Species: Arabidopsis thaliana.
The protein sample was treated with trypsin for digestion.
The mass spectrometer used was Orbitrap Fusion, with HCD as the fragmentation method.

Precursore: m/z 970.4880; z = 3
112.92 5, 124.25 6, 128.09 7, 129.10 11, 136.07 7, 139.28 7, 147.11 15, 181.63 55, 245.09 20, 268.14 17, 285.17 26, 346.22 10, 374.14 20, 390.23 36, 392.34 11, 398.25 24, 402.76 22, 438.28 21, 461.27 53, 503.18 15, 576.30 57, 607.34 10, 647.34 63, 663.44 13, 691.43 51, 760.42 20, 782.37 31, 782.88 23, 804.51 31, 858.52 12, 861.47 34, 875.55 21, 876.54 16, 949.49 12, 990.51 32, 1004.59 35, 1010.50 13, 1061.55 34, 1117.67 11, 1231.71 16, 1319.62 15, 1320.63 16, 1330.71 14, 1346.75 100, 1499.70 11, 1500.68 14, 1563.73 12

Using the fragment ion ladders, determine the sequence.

The precursor has m/z 970.4880 and charge 3+, which gives a neutral mass of 2908.442 Da.

y fragments, read from the C-terminus, starting with one water and one proton (19.018):
y1 147.11: +128.09 = K
y 390.23: +243.12 = a gap that may be D + K, or G + W, or R + S (this step gives no order)
y 461.27: +71.04 = A
y 576.30: +115.03 = maybe D
y 647.34: +71.04 = A
y 760.42: +113.08 = L/I
y 861.47: +101.05 = T
y 990.51: +129.04 = E
y 1061.55: +71.04 = A
y 1319.62: +258.07 = maybe E + E
The last y ion falls 1589.83 short of MH+, which corresponds to a gap of unknown composition

b series | from N-terminus | start H+ (1.007):
b2 285.17: +284.16 = a gap that may be Q + R (this step gives no order)
b3 398.25: +113.08 = L/I
b 691.43: +293.18 = a gap that may be H + R (this step gives no order)
b 804.51: +113.08 = L/I
b 875.55: +71.04 = A
b 1004.59: +129.04 = E
b 1117.67: +113.08 = L/I
b 1231.71: +114.04 = N
b 1346.75: +115.04 = D

Given the precursor mass, the b ion at 1346.75 and the y ion at 1319.62 break bonds that are 244.09 apart: a gap that may be D + E, or M(+15.99) + P (this step gives no order)

The steps fix (284.16 Da)L(293.18 Da)LAELND(244.09 Da)(258.07 Da)AETLA(115.03 Da)A(243.12 Da)K, where a mass stands for residues that they leave open. Each L may be isoleucine.

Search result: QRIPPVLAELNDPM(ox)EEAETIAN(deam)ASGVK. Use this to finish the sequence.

284.16 Da is QR, whose residues add up to 284.160.
293.18 Da is PPV, whose residues add up to 293.174.
244.09 Da is PM(ox), whose residues add up to 244.088.
258.07 Da is EE, whose residues add up to 258.085.
115.03 Da is N(deam), whose residues add up to 115.027.
243.12 Da is SGV, whose residues add up to 243.122.
Whole peptide: calculated 2908.449 Da, measured 2908.442.

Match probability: 0.99
Annotated peaks: y1-18 = 129.10, y1 = 147.11, int(PM(ox)) = 245.09, b2-17 = 268.14, b2 = 285.17, b6(2+) = 346.22, int(PM(ox)E) = 374.14, y4 = 390.23, b3 = 398.25, b7(2+) = 402.76, b8(2+) = 438.28, y5 = 461.27, int(PM(ox)EE) = 503.18, y6 = 576.30, int(PPVLAE) = 607.34, y7 = 647.34, b6 = 691.43, y8 = 760.42, y15(2+) = 782.37, b7 = 804.51, b8-17 = 858.52, y9 = 861.47, b8 = 875.55, y10 = 990.51, b9 = 1004.59, y11 = 1061.55, b10 = 1117.67, b11 = 1231.71, y13 = 1319.62, y13 M+1 = 1320.63, b12 = 1346.75, y15 = 1563.73